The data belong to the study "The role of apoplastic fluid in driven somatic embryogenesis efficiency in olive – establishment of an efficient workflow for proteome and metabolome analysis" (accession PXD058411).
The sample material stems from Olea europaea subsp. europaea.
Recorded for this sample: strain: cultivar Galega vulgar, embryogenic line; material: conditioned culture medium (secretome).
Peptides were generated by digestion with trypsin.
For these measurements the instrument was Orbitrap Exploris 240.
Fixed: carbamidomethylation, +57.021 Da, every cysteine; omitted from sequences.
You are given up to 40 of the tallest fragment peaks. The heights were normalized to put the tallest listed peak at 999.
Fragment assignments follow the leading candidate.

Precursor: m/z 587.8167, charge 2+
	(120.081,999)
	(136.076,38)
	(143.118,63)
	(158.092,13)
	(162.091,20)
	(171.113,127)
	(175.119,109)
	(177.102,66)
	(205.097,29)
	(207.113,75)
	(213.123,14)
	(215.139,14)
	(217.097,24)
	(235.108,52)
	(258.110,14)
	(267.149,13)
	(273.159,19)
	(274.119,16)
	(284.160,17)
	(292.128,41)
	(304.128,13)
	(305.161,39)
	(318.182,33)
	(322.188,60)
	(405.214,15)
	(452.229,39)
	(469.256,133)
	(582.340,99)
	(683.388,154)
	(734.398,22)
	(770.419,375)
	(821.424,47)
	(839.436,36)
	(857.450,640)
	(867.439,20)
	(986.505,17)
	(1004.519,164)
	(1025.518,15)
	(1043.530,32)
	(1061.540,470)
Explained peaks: 175.119 y1; 322.188 y2; 469.256 y3; 582.340 y4; 683.388 y5; 770.419 y6; 857.450 y7; 1004.519 y8; 1061.540 y9; 171.113 b2; 318.182 b3; 405.214 b4; 158.092 y1-NH3; 305.161 y2-NH3; 452.229 y3-NH3; 839.436 y7-H2O; 986.505 y8-H2O; 1043.530 y9-H2O; 143.118 a2; 177.102 int(GF-CO); 205.097 int(GF); 207.113 int(FS-CO); 215.139 int(TL); 217.097 int(FS-H2O); 235.108 int(FS); 274.119 int(GFS-H2O); 292.128 int(GFS); 120.081 Imm-F
Best candidate: LGFSSTLFFR
ID confidence: firm
Modified residues: none; Calculated monoisotopic mass: 1173.6182 Da; Error: +0.5 ppm; Share of listed intensity explained: 94%; Bonds covered: 9 of 9; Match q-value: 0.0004; From protein: Basic 7S globulin-like (OLEA9_A000462, A0A8S0VLB5); Organism: Olea europaea; Order not fixed by the main ion series: none